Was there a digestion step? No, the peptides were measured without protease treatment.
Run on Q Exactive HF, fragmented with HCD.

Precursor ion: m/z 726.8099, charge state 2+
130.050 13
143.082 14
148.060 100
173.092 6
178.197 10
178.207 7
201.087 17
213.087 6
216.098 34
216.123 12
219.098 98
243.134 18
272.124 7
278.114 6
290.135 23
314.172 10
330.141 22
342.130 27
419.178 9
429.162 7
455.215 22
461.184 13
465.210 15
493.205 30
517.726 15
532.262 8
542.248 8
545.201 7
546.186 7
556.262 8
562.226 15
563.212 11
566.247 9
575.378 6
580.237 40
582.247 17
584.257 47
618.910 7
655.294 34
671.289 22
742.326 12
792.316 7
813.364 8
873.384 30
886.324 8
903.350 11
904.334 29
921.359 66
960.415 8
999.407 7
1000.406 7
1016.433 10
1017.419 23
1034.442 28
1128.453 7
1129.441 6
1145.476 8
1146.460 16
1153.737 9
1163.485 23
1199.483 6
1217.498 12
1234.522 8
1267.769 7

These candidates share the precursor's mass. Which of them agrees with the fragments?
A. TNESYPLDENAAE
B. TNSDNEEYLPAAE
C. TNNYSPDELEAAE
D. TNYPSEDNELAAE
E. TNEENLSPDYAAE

The peptide is TNNYSPDELEAAE (C).

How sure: 0.99
Annotated peaks:
130.05	y1-H2O
143.08	int(AA)
148.06	y1
201.09	y2-H2O
213.09	int(PD)
216.10	b2
219.10	y2
243.13	int(EL)
272.12	y3-H2O
278.11	int(NY)
290.14	y3
314.17	int(LEA)
330.14	b3
342.13	int(PDE)
419.18	y4
429.16	int(SPDE)
455.22	int(PDEL)
465.21	a4
493.21	b4
532.26	y5
562.23	b5-H2O
563.21	b5-NH3
580.24	b5
584.26	int(PDELE)
655.29	int(PDELEA)
792.32	b7
873.38	y8
903.35	b8-H2O
904.33	b8-NH3
921.36	b8
960.42	y9
1016.43	b9-H2O
1017.42	b9-NH3
1034.44	b9
1145.48	b10-H2O
1146.46	b10-NH3
1163.49	b10
1217.50	b11-NH3
1234.52	b11